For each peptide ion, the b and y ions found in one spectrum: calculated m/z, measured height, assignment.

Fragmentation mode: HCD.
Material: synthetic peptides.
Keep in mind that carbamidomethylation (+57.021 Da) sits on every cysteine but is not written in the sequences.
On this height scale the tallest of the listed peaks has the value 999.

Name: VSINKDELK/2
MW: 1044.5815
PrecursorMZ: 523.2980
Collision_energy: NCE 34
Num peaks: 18
147.113 414 y1
187.108 299 b2
260.197 385 y2
300.192 5 b3
373.706 192 y6^2
389.239 101 y3
414.235 29 b4
430.248 254 y7^2
473.764 999 y8^2
504.266 248 y4
542.330 9 b5
632.361 274 y5
657.357 82 b6
746.404 890 y6
786.399 169 b7
859.488 462 y7
899.483 52 b8
946.520 504 y8

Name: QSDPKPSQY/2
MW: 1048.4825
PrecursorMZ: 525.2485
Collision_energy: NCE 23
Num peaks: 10
182.081 999 y1
216.098 347 b2
331.125 207 b3
360.190 108 y6^2
434.712 173 b8^2
494.225 330 y4
719.372 964 y6
740.357 254 b7
834.399 312 y7
868.416 159 b8

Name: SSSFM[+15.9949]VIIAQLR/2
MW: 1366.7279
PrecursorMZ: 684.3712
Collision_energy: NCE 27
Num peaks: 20
175.071 33 b2
175.119 107 y1
262.103 17 b3
288.203 76 y2
409.172 24 b4
416.262 144 y3
480.289 85 y8^2
487.299 473 y4
553.823 191 y9^2
556.207 106 b5
597.339 26 y10^2
600.383 757 y5
655.276 166 b6
713.467 999 y6
768.360 75 b7
812.535 649 y7
881.444 56 b8
959.571 370 y8
1106.639 101 y9
1193.671 72 y10

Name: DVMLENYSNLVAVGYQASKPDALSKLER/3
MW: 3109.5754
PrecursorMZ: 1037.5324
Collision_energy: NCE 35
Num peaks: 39
175.119 189 y1
215.103 999 b2
304.162 53 y2
346.143 874 b3
417.246 61 y3
459.227 167 b4
514.790 57 y9^2
545.341 57 y4
588.270 87 b5
632.373 131 y5
657.872 44 y12^2
702.313 34 b6
721.902 51 y13^2
745.457 34 y6
803.433 42 y14^2
816.494 433 y7
831.944 306 y15^2
865.376 79 b7
881.478 177 y16^2
916.997 304 y17^2
931.521 28 y8
966.531 225 y18^2
1023.073 94 y19^2
1028.573 948 y9
1080.095 90 y20^2
1123.611 208 y21^2
1156.668 151 y10
1179.535 34 b10
1205.142 90 y22^2
1243.700 179 y11
1262.164 91 y23^2
1314.738 220 y12
1383.227 37 y25^2
1442.796 114 y13
1605.859 91 y14
1662.881 403 y15
1761.949 97 y16
1832.986 154 y17
1932.055 32 y18

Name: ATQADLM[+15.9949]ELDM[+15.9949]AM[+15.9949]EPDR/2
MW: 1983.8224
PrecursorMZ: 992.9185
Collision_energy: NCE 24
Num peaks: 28
175.119 134 y1
301.151 240 b3
372.188 161 b4
387.199 999 y3
487.215 321 b5
516.241 409 y4
600.299 243 b6
663.277 195 y5
734.314 237 y6
747.334 290 b7
842.847 89 y14^2
876.377 110 b8
881.349 202 y7
906.876 247 y15^2
957.400 60 y16^2
989.461 171 b9
996.376 530 y8
1104.488 74 b10
1109.460 305 y9
1238.503 465 y10
1251.523 71 b11
1322.560 192 b12
1385.538 454 y11
1469.596 91 b13
1498.622 231 y12
1598.638 120 b14
1613.649 343 y13
1684.686 153 y14

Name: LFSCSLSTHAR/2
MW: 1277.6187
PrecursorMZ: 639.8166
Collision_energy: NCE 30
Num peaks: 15
175.119 143 y1
246.156 55 y2
261.160 263 b2
348.192 80 b3
383.215 82 y3
466.224 159 y8^2
484.263 123 y4
509.740 386 y9^2
571.295 426 y5
583.275 298 y10^2
684.379 226 y6
771.411 483 y7
931.441 314 y8
1018.473 999 y9
1165.542 121 y10

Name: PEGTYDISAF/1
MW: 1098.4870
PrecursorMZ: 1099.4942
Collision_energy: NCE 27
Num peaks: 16
166.086 8 y1
227.103 82 b2
237.123 8 y2
284.124 103 b3
324.155 11 y3
385.172 159 b4
437.239 9 y4
548.235 134 b5
552.266 4 y5
663.262 999 b6
715.330 12 y6
776.346 286 b7
863.378 154 b8
873.399 16 y8
934.415 145 b9
1002.441 7 y9

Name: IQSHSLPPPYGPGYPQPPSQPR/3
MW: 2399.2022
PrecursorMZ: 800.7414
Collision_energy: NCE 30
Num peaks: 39
175.119 4 y1
242.150 7 b2
272.172 41 y2
292.661 23 y5^2
341.188 175 y6^2
382.208 78 b7^2
400.230 7 y3
430.735 95 b8^2
453.743 109 y8^2
466.241 18 b4
479.261 46 b9^2
487.262 16 y4
535.275 61 y9^2
553.273 48 b5
584.315 69 y5
589.304 63 b11^2
612.312 78 y11^2
637.830 7 b12^2
640.823 33 y12^2
666.341 285 b13^2
666.357 285 b6
681.368 581 y6
747.872 23 b14^2
763.410 55 b7
809.426 48 y7
819.407 61 y15^2
860.462 26 b8
867.934 53 y16^2
906.479 999 y8
957.481 9 b18^2
1069.542 25 y9
1120.579 86 b10
1126.564 32 y10
1177.600 99 b11
1223.617 57 y11
1280.638 35 y12
1331.674 19 b13
1443.702 18 y13
1494.738 23 b14

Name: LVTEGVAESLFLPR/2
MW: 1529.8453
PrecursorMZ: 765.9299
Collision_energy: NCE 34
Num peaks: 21
175.119 102 y1
213.160 689 b2
272.172 598 y2
314.207 209 b3
385.256 278 y3
443.250 36 b4
500.271 118 b5
532.324 233 y4
599.340 33 b6
645.408 127 y5
659.854 5 y12^2
670.377 18 b7
732.440 395 y6
861.483 365 y7
886.452 4 b9
932.520 999 y8
1031.588 178 y9
1088.610 632 y10
1217.652 235 y11
1318.700 481 y12
1417.769 18 y13

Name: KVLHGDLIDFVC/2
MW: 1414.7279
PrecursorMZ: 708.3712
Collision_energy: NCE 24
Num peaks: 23
179.048 999 y1
228.171 13 b2
278.117 354 y2
341.255 42 b3
425.185 82 y3
438.769 16 b8^2
478.314 92 b4
496.282 166 b9^2
535.335 13 b5
540.212 52 y4
569.816 796 b10^2
619.351 999 b11^2
650.362 43 b6
653.296 15 y5
763.446 44 b7
766.380 17 y6
876.530 193 b8
938.429 20 y8
991.557 195 b9
1075.488 45 y9
1138.625 410 b10
1188.572 18 y10
1237.694 639 b11

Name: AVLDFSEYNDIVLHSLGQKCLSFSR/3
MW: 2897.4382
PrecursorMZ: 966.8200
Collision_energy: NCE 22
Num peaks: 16
171.113 456 b2
284.197 179 b3
399.224 304 b4
546.292 206 b5
641.832 121 y11^2
710.362 90 y12^2
762.367 72 b7
766.904 99 y13^2
930.493 94 y16^2
987.515 379 y17^2
1069.047 592 y18^2
1133.568 360 y19^2
1177.084 999 y20^2
1250.618 576 y21^2
1308.132 711 y22^2
1364.674 407 y23^2

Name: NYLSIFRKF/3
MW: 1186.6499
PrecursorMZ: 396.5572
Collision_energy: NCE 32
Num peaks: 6
166.086 475 y1
399.237 362 y6^2
450.282 184 y3
597.351 999 y4
710.435 242 y5
797.467 527 y6